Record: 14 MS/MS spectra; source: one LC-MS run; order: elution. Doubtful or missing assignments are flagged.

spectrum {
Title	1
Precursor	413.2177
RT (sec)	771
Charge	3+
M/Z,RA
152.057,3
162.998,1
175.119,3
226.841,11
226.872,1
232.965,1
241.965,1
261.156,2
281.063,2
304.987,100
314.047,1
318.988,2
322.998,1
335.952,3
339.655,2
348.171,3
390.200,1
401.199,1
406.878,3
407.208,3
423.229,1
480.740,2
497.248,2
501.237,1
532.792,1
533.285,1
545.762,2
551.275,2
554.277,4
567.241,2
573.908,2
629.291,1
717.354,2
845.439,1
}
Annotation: 261.156 y3, 390.200 y4, 717.354 y7, 845.439 y8, 423.229 y8 2+, 480.740 y9 2+, 554.277 y10 2+, 501.237 y5-NH3, 629.291 y6-NH3, 545.762 y10-NH3 2+, 406.878 parent-NH3 3+, 407.208 parent-NH3 3+ 13C
Candidates, best first: {"KFDKAQQEGGK via the M+2 peak": 0.90}
Modifications: none
Intensity explained: 13%
Bonds covered: 6 of 10
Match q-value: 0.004
Protein's organism: Escherichia coli
Measured neutral mass: 1236.631 Da (M+2 peak)

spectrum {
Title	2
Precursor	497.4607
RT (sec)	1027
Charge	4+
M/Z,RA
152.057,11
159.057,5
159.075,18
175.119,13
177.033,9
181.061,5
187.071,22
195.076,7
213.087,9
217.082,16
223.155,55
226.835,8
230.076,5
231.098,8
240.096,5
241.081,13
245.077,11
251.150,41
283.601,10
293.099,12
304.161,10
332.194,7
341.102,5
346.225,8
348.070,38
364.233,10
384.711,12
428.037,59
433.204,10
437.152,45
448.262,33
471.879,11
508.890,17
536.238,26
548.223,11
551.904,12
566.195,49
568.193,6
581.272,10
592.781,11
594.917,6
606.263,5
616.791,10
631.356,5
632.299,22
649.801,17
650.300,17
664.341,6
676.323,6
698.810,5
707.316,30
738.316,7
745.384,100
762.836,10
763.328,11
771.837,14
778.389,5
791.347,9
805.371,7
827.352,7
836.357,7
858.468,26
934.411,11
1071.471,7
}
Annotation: 175.119 y1, 304.161 y2, 433.204 y3, 676.323 y5, 805.371 y6, 934.411 y7, 1071.471 y8, 536.238 y8 2+, 592.781 y9 2+, 649.801 y10 2+, 707.316 y11 2+, 471.879 y11 3+, 771.837 y12 2+, 836.357 y13 2+, 187.071 b2, 762.836 y12-H2O 2+, 763.328 y12-NH3 2+, 827.352 y13-H2O 2+, 159.075 a2, 650.300 y10 2+ 13C
Candidates, best first: {"ADEEEN(+0.98)NLHEEKDEER": 0.75, "ADEEENN(+0.98)LHEEKDEER": 0.25}
The site of the modification is ambiguous.
Protein's organism: Escherichia coli
Measured neutral mass: 1985.814 Da

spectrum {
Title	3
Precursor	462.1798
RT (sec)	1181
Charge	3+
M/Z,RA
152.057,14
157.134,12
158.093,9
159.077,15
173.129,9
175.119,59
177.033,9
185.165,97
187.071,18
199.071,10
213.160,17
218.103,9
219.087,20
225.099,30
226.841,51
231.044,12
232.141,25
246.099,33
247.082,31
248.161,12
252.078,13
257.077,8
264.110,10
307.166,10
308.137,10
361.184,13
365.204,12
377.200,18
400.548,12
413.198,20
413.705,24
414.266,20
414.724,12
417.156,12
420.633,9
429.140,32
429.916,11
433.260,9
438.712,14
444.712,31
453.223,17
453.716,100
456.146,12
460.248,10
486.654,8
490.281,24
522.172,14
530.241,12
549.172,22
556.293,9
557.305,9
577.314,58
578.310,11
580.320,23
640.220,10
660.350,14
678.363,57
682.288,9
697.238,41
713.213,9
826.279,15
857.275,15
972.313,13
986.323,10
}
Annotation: 175.119 y1, 232.141 y2, 361.184 y3, 826.279 y5, 986.323 y6, 213.160 b2, 158.093 y1-NH3, 185.165 a2
Candidates, best first: {"VIADC(+57.02)GC(+305.07)EGR": 0.75}
Measured neutral mass: 1383.518 Da

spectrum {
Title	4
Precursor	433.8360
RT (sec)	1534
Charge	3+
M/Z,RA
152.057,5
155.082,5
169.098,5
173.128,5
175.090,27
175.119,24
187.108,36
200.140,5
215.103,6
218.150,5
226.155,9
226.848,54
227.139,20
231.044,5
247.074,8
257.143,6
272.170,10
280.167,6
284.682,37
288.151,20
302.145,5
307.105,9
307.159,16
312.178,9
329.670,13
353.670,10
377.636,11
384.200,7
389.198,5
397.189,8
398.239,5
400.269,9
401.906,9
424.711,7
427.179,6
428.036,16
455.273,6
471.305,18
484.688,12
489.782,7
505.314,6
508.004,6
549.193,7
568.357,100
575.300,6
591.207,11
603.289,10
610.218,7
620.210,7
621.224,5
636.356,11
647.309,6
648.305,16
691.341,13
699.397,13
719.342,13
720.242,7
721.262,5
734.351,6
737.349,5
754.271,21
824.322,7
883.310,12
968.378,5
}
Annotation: 175.119 y1, 312.178 y2, 720.242 y3, 883.310 y4, 175.090 a2
Candidates, best first: {"AMDVYC(+305.07)HR": 0.40}
Measured neutral mass: 1298.486 Da

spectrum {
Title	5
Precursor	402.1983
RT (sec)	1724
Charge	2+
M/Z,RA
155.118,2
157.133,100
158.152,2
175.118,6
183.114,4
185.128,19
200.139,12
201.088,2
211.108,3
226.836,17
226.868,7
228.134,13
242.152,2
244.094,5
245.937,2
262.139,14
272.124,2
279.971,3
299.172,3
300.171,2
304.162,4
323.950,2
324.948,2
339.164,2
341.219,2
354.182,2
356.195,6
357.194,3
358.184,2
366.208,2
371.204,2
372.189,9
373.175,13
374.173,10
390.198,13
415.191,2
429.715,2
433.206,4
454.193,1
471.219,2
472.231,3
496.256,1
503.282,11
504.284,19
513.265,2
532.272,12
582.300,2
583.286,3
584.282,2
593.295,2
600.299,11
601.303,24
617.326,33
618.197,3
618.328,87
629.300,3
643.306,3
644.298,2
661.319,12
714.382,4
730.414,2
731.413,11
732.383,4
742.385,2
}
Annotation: 175.118 y1, 304.162 y2, 433.206 y3, 532.272 y4, 661.319 y5, 272.124 b3, 415.191 y3-H2O, 643.306 y5-H2O, 644.298 y5-NH3
Candidates, best first: {"AAEVEER": 0.80}
Measured neutral mass: 802.382 Da

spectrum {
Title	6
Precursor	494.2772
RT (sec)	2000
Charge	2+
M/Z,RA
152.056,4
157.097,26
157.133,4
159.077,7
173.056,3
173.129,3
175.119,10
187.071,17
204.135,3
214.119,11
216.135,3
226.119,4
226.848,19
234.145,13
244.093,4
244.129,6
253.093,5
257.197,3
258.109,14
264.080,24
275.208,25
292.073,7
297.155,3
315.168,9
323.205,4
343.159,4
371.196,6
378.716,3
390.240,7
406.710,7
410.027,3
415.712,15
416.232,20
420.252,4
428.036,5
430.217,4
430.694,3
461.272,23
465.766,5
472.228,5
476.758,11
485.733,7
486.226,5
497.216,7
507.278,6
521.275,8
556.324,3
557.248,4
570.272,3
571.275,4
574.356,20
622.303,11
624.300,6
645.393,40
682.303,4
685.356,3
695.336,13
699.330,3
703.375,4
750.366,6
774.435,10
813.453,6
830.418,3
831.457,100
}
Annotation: 275.208 y2, 461.272 y4, 574.356 y5, 645.393 y6, 774.435 y7, 831.457 y8, 416.232 y8 2+, 465.766 y9 2+, 157.097 b2, 214.119 b3, 343.159 b4, 257.197 y2-H2O, 378.716 y7-H2O 2+, 813.453 y8-H2O, 695.336 b8-H2O, 315.168 a4, 159.077 GE-CO internal, 187.071 GE internal, 216.135 DK-CO internal, 244.129 DK internal, 258.109 GEA internal
Candidates, best first: {"GVGEAIADKK": 0.99}
Modifications: none
Intensity explained: 58%
Bonds covered: 7 of 9
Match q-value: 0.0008
Protein's organism: Escherichia coli
Measured neutral mass: 986.540 Da

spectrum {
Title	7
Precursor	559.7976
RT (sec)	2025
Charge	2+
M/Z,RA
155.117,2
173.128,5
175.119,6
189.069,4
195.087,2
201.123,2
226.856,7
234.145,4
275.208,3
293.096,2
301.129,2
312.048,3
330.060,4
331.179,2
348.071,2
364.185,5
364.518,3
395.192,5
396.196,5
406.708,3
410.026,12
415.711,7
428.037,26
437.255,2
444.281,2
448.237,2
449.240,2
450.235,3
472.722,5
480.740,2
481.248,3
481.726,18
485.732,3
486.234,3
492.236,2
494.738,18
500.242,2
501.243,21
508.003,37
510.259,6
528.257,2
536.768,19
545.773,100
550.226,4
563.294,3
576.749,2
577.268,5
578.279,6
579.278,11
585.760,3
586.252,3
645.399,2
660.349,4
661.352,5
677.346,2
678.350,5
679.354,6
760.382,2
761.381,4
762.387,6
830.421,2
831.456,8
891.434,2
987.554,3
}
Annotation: 275.208 y2, 645.399 y6, 831.456 y8, 987.554 y10, 189.069 b2
Candidates, best first: {"MGVGEAIADKK": 0.50}
Measured neutral mass: 1117.581 Da

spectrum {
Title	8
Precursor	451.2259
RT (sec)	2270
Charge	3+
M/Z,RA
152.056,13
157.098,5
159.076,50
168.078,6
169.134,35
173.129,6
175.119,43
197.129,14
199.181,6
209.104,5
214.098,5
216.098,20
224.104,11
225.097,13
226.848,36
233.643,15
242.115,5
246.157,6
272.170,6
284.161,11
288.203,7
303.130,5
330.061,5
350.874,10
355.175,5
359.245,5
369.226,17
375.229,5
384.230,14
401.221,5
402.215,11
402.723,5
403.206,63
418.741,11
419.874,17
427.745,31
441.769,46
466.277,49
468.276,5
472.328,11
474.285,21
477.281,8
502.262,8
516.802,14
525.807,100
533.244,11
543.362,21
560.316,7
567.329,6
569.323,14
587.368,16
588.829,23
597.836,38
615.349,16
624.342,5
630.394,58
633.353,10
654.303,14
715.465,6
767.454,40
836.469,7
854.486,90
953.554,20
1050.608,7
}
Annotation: 175.119 y1, 272.170 y2, 369.226 y3, 466.277 y4, 233.643 y4 2+, 567.329 y5, 284.161 y5 2+, 654.303 b6
Candidates, best first: {"MSHQLGMTPPPR": 0.85}
Modifications: none
Intensity explained: 13%
Bonds covered: 6 of 11
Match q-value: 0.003
Protein's organism: Escherichia coli
Measured neutral mass: 1350.656 Da

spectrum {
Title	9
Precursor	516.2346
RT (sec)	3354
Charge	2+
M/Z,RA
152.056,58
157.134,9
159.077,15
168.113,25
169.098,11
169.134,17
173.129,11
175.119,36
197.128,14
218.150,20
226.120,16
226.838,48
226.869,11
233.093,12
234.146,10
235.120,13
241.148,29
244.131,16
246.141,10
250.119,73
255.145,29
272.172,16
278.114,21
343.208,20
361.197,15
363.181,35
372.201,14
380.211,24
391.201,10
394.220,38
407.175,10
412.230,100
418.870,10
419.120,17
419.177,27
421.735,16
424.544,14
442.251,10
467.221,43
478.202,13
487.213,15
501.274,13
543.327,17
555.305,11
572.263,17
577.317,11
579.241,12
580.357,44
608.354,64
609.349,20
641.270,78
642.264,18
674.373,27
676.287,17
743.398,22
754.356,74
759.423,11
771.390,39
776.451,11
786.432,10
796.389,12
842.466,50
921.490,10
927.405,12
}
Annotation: 175.119 y1, 363.181 y3, 641.270 y5, 754.356 y6, 278.114 b2, 391.201 b3, 250.119 a2
Candidates, best first: {"NYIYDMGR": 0.95}
Modifications: none
Intensity explained: 21%
Bonds covered: 4 of 7
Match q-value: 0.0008
Protein's organism: Escherichia coli
Measured neutral mass: 1030.455 Da

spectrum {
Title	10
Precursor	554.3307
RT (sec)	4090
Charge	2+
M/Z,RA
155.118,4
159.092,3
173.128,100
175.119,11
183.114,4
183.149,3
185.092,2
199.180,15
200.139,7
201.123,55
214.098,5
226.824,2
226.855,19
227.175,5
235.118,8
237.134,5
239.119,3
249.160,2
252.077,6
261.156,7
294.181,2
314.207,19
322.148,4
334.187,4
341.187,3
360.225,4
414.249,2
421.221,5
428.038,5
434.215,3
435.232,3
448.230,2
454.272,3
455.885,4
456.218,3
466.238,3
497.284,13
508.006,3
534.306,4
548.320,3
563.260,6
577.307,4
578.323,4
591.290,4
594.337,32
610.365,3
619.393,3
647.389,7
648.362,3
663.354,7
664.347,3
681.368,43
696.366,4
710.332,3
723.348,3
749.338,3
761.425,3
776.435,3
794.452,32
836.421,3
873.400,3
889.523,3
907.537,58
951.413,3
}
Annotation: 261.156 y2, 360.225 y3, 497.284 y4, 594.337 y5, 681.368 y6, 341.187 y6 2+, 794.452 y7, 907.537 y8, 454.272 y8 2+, 201.123 b2, 314.207 b3, 577.307 y5-NH3, 663.354 y6-H2O, 664.347 y6-NH3, 776.435 y7-H2O, 889.523 y8-H2O, 183.114 b2-H2O, 173.128 a2, 185.092 SP internal, 199.180 LI-CO internal, 227.175 LI internal, 235.118 PH internal, 237.134 HV internal, 334.187 PHV internal, 421.221 SPHV internal, 435.232 ISPH internal, 448.230 PHVN internal
Candidates, best first: {"TVLISPHVNK": 0.99}
Modifications: none
Intensity explained: 74%
Bonds covered: 7 of 9
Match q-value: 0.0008
Protein's organism: Escherichia coli
Measured neutral mass: 1106.647 Da

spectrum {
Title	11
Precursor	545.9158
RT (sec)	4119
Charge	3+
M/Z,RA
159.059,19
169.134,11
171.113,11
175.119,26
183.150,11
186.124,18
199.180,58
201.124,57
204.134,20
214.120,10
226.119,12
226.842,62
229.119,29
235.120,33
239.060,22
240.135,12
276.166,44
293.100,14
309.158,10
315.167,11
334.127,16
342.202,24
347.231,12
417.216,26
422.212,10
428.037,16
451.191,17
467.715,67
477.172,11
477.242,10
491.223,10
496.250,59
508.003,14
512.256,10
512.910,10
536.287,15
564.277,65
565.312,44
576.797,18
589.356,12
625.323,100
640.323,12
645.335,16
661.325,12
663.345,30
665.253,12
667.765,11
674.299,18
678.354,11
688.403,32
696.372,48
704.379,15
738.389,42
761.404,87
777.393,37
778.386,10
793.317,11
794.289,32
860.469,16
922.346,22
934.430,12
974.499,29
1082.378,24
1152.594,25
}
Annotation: 175.119 y1, 794.289 y4, 922.346 y6, 1082.378 y7, 342.202 b3, 696.372 b6-H2O, 199.180 a2
Candidates, best first: {"LLDIVC(+57.02)GAPNC(+305.07)R": 0.35}
Measured neutral mass: 1634.726 Da

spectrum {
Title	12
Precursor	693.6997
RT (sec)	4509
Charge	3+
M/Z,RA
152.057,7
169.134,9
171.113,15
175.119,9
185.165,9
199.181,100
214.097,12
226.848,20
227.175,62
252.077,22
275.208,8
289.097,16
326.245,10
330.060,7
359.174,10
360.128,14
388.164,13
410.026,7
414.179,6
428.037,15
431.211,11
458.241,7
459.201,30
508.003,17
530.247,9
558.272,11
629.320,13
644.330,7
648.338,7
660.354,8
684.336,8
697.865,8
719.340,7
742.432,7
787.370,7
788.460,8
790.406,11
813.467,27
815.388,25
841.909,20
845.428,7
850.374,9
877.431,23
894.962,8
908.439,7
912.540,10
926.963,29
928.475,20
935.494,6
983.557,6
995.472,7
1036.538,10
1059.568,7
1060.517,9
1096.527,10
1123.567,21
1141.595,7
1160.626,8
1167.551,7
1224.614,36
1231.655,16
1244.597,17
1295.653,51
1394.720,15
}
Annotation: no ion series assigned
Candidates, best first: no confident match
Measured neutral mass: 2078.077 Da

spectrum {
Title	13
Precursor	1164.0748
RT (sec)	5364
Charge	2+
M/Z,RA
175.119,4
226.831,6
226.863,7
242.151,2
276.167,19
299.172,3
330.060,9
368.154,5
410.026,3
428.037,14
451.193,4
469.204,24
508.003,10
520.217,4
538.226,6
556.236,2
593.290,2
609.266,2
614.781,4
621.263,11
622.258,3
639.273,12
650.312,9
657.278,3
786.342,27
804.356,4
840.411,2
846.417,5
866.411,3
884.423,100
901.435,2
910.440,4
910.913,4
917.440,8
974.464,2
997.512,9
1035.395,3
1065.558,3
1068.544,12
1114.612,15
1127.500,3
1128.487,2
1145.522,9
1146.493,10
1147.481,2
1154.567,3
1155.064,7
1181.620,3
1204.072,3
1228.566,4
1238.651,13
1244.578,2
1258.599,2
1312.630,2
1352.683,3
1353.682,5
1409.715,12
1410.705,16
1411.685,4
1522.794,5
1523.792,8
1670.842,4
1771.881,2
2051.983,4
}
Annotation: 175.119 y1, 276.167 y2, 593.290 y5, 650.312 y6, 884.423 y8, 997.512 y9, 1068.544 y10, 1181.620 y11, 1238.651 y12, 2051.983 b20, 866.411 y8-H2O, 368.154 b3-H2O, 469.204 b4-H2O, 556.236 b5-H2O, 657.278 b6-H2O, 804.356 b7-H2O, 917.440 b8-H2O, 974.464 b9-H2O, 1128.487 b11-H2O, 1312.630 b13-H2O, 1155.064 parent-H2O 2+, 242.151 GIA internal, 609.266 PHGTTD internal
Candidates, best first: {"EQQTSTFLGN(-17.03)GIAIPHGTTDTR": 0.40}
Measured neutral mass: 2326.135 Da

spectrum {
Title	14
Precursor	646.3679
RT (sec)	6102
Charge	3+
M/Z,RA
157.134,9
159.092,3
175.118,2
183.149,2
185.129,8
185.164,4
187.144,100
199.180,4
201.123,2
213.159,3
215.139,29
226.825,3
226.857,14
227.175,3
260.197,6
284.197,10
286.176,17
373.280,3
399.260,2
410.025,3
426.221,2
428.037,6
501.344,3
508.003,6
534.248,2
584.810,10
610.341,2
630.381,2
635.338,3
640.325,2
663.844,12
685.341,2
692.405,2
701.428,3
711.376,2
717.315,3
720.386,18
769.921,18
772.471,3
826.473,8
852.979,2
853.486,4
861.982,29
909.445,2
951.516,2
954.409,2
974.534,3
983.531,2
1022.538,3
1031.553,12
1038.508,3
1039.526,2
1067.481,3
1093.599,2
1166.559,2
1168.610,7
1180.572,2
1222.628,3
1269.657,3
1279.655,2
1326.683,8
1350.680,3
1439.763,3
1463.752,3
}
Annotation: 260.197 y2, 373.280 y3, 187.144 y3 2+, 501.344 y4, 630.381 y5, 974.534 y8, 1031.553 y9, 1168.610 y10, 584.810 y10 2+, 1269.657 y11, 635.338 y11 2+, 1326.683 y12, 663.844 y12 2+, 1439.763 y13, 720.386 y13 2+, 769.921 y14 2+, 861.982 y16 2+, 215.139 b2, 286.176 b3, 399.260 b4, 711.376 y13-H2O 2+, 852.979 y16-H2O 2+, 157.134 IA-CO internal, 185.129 IA internal, 185.164 IV-CO internal, 199.180 LL-CO internal, 213.159 IV internal, 227.175 LL internal, 284.197 AIV internal, 159.092 Imm-W, 853.486 y16-H2O 2+ 13C
Candidates, best first: {"TIAIVIGTHGW(+15.99)AAEQLLK": 0.75}
Measured neutral mass: 1936.082 Da

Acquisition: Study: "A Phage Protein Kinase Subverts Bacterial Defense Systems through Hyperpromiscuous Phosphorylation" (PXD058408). The sample under study is from Escherichia coli. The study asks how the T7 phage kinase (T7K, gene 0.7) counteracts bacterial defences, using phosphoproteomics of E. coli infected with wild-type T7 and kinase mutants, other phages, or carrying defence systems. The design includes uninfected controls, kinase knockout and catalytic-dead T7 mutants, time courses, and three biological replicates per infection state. Recorded for this sample: material: cells. Cleavage enzyme: trypsin. The fragmentation method was HCD.